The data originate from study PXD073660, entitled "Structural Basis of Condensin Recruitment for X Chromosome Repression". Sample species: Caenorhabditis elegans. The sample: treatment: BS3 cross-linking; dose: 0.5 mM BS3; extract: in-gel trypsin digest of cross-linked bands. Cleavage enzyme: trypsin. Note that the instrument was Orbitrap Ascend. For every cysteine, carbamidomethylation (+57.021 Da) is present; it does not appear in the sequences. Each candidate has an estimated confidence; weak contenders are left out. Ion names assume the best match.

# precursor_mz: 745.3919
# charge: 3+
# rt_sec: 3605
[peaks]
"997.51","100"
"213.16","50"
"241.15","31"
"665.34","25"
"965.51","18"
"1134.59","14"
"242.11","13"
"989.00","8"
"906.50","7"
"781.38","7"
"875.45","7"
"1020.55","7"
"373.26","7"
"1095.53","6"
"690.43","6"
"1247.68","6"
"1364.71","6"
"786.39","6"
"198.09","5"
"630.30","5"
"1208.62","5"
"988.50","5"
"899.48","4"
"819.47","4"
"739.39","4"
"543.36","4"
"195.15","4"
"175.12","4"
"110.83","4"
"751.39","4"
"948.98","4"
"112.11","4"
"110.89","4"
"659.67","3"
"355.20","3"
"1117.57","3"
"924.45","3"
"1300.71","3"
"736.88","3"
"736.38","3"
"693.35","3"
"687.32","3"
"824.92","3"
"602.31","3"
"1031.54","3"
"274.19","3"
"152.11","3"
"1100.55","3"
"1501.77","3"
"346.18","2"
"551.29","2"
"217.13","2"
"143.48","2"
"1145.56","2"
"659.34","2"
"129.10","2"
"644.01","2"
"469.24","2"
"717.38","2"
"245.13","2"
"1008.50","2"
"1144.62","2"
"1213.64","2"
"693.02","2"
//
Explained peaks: 112.11 -> a1 | 129.10 -> y1-H2O | 213.16 -> a2 | 217.13 -> int(PF-CO) | 241.15 -> b2 | 245.13 -> int(PF) | 346.18 -> int(TPF) | 551.29 -> y4 | 630.30 -> int(PFTFH) | 665.34 -> y17³⁺ | 687.32 -> int(PFTFHG) | 717.38 -> y6-CH4SO | 739.39 -> precursor-H2O³⁺ | 751.39 -> y13²⁺ | 781.38 -> y6 | 824.92 -> y14²⁺ | 875.45 -> y15²⁺ | 948.98 -> y16²⁺ | 965.51 -> y17-CH4SO²⁺ | 988.50 -> y17-H2O²⁺ | 989.00 -> y17-NH3²⁺ | 997.51 -> y17²⁺ | 1008.50 -> y8 | 1031.54 -> y9-CH4SO | 1095.53 -> y9 | 1144.62 -> y10-CH4SO | 1208.62 -> y10 | 1300.71 -> y12-CH4SO | 1364.71 -> y12 | 1501.77 -> y13
Assignment: (+26.02)-ITPFTFHGVISNITEM(+15.99)KEK
Posterior probability: 0.85
Next best: none of these (0.15)
PTMs: an acetaldehyde adduct on the N-terminus and oxidation on M16
Precursor error: +3.8 ppm
Matched intensity: 69%
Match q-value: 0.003
Organism: Caenorhabditis elegans
Order not fixed by the main ion series: I1-T2, G8-V9, N12-I13, T14-E15, M16-K19